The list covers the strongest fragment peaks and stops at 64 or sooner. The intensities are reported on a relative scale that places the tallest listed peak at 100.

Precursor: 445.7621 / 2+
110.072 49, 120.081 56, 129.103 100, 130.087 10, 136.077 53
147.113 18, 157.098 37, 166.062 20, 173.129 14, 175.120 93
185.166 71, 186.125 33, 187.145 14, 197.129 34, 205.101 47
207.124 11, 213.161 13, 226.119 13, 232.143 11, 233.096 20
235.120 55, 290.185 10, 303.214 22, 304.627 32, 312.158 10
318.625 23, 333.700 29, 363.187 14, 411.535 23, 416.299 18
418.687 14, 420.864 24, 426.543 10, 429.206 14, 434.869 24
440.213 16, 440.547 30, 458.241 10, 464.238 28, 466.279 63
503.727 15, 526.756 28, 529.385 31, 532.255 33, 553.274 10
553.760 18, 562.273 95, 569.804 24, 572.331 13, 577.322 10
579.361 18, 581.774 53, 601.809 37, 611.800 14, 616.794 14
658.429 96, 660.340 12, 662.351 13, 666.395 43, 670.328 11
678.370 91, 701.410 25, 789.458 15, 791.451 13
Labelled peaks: [(129.103, "y1-18"), (130.087, "y1-17"), (147.113, "y1"), (185.166, "a2"), (213.161, "b2"), (363.187, "y3"), (464.238, "y4"), (577.322, "y5"), (678.370, "y6"), (791.451, "y7")]
Top candidate: VITITSEK
Estimated confidence: very likely
Precursor mass error: -2.7 ppm
Backbone bonds with an ion: 6 of 7
Measured neutral mass: 889.510 Da
Residues whose order the peaks leave open: S6-E7

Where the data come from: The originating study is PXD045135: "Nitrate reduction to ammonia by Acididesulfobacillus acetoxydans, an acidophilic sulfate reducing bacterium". The sample was taken from Acididesulfobacillus acetoxydans. Recorded for this sample: strain: DSM 29876; material: cells; medium: anoxic basal medium with glycerol and yeast extract; time: mid-exponential phase; treatment: nitrate as electron acceptor (20 mM nitrate). The protease here was trypsin. Measured on Orbitrap Exploris 480 (HCD).